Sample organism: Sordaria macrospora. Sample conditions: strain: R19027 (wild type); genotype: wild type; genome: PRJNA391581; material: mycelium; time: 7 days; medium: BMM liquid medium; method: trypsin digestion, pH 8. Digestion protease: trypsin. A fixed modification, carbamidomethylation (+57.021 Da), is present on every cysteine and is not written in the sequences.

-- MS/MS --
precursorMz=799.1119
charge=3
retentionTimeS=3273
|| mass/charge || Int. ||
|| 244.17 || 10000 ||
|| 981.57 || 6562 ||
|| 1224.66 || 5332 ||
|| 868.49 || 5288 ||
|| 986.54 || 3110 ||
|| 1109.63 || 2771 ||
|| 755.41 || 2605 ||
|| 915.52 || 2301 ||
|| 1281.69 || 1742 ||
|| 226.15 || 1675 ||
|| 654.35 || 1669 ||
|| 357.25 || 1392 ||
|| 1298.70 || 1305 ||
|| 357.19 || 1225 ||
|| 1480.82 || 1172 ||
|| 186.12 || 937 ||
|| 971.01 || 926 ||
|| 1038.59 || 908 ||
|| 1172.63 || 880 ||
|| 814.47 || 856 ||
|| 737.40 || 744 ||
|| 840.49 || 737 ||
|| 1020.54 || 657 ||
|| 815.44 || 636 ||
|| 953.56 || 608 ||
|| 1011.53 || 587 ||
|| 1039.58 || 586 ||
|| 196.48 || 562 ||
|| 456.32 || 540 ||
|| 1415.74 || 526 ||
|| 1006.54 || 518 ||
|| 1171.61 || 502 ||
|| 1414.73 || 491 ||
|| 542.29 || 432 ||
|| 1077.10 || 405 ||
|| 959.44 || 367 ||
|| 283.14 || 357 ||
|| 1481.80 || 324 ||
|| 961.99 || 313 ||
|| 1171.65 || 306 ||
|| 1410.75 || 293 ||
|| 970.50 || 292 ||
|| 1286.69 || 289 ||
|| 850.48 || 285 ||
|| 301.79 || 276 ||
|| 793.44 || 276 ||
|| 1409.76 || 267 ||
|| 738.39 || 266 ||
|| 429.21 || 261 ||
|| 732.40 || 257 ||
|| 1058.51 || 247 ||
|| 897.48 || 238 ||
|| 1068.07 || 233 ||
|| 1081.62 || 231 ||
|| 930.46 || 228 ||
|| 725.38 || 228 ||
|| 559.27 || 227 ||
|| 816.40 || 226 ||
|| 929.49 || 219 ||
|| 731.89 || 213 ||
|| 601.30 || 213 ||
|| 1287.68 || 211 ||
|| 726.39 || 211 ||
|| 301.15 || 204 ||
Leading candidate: [Acetyl]-ASRPTVTIIGADGKATGATEVLPK
Confidence: 99%
Also possible: nothing close
PTMs: acetylation on the N-terminus | Molecular formula: C104H179N29O35 | Monoisotopic mass: 2394.3118 Da | Bonds covered: 15 of 23 | From protein: Large ribosomal subunit protein uL4 C-terminal domain-containing protein (SMACR_02606, A0A8S9A057) | Protein positions: 2-25 | Species: Sordaria macrospora | Measured neutral mass: 2394.314 Da | Residues whose order the peaks leave open: A1-R3, P4-V6, G17-E20, P23-K24
Assigned peaks:
- y2, 244.17
- b9, 981.57
- b12, 1224.66
- b8, 868.49
- y10, 986.54
- b11, 1109.63
- b7, 755.41
- y9, 915.52
- b13, 1281.69
- y2-H2O, 226.15
- b6, 654.35
- y3, 357.25
- b3, 357.19
- b15, 1480.82
- int GK, 186.12
- b10, 1038.59
- y8, 814.47
- b7-H2O, 737.40
- a8, 840.49
- b21-NH3^2+, 1011.53
- y4, 456.32
- y15 M+1, 1415.74
- y15, 1414.73
- b20-NH3^2+, 961.99
- y12, 1171.65
- b14 M+1, 1410.75
- b20^2+, 970.50
- y13, 1286.69
- b8-H2O, 850.48
- precursor-NH3^3+, 793.44
- b14, 1409.76
- b7-NH3, 738.39
- b15-NH3^2+, 732.40
- b19-NH3^2+, 897.48
- b22-NH3^2+, 1068.07
- b15-H2O^2+, 731.89
- int DGK, 301.15